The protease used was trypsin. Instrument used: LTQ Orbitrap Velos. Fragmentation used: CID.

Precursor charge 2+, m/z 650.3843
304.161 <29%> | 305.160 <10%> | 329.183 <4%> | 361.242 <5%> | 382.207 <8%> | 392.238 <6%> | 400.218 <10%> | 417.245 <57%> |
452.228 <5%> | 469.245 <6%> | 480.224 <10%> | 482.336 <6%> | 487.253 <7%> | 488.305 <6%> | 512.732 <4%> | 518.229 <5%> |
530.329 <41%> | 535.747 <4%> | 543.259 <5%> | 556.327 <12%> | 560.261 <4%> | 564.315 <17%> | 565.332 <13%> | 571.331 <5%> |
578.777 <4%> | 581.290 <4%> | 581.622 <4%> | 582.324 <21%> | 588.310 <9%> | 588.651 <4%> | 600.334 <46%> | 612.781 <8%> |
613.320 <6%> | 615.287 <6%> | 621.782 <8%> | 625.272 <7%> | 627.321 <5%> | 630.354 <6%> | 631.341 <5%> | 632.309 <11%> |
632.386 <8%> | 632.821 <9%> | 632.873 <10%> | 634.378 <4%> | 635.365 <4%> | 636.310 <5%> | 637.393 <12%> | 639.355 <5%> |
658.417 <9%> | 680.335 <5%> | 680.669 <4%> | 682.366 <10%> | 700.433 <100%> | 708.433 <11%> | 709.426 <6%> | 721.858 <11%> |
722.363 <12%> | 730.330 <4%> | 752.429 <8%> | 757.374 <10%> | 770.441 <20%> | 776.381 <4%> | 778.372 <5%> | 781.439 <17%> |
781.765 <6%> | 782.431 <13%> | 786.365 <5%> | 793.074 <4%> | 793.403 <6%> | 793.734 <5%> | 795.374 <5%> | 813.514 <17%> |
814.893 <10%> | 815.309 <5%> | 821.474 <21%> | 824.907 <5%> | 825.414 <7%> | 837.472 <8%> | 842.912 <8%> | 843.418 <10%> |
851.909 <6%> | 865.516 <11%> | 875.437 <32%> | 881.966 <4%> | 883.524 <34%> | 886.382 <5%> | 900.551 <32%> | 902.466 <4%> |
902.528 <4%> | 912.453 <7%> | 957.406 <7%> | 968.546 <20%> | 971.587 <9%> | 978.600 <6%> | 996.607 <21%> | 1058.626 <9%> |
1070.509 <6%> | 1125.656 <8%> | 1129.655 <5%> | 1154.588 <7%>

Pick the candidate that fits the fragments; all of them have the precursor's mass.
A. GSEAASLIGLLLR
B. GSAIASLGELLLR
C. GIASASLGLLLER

Best fit: C
Series b and y, matched ions: 1 for A, 9 for B and 18 for C.

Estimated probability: 0.99
Explained peaks:
y2	304.161
y3	417.245
y4	530.329
y6	700.433
y7	813.514
y8	900.551
y9	971.587
y10	1058.626
y11	1129.655
y11++	565.332
b4	329.183
b5	400.218
b6	487.253
b7	600.334
b9	770.441
b10	883.524
b11	996.607
b12	1125.656
y11-H2O++	556.327
b5-H2O	382.207
b6-H2O	469.245
b7-H2O	582.324
b9-H2O	752.429
b10-H2O	865.516
b11-H2O	978.600